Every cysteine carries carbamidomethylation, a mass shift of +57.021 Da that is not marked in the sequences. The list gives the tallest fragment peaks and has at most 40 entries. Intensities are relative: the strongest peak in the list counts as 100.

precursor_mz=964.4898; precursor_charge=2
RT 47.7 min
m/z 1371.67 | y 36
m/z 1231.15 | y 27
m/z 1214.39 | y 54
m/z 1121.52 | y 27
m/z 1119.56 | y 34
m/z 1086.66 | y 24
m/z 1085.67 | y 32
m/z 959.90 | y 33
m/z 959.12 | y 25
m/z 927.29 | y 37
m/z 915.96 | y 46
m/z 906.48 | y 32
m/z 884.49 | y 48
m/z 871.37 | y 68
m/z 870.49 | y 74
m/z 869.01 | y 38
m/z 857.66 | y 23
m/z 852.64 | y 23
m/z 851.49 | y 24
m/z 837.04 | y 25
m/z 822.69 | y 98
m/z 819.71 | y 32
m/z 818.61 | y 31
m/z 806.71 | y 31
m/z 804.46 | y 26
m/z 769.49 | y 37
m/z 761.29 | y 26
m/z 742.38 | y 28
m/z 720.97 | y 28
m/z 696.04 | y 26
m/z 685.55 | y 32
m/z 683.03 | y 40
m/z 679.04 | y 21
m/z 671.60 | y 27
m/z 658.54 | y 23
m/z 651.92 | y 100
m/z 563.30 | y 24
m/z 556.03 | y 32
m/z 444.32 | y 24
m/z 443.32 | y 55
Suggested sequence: TIATGLGTQSQPSDGAPQAK 0.70
Peak identities: 443.32 y4 | 857.66 y18(2+) | 870.49 y9 | 1085.67 y11 | 1086.66 y11 M+1 | 1371.67 y14

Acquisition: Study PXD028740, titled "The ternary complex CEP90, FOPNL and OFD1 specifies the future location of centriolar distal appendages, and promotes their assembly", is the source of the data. The sample was sourced from Homo sapiens. Sample details: strain: HEK293 Flp-In T-REx; material: centrosome-nucleus complexes; extract: streptavidin pull-down (BioID). Proteins were digested with trypsin. For these measurements the instrument was Orbitrap Fusion and fragmentation was done by CID. Fragments were measured at unit resolution, so match them within 0.5 m/z.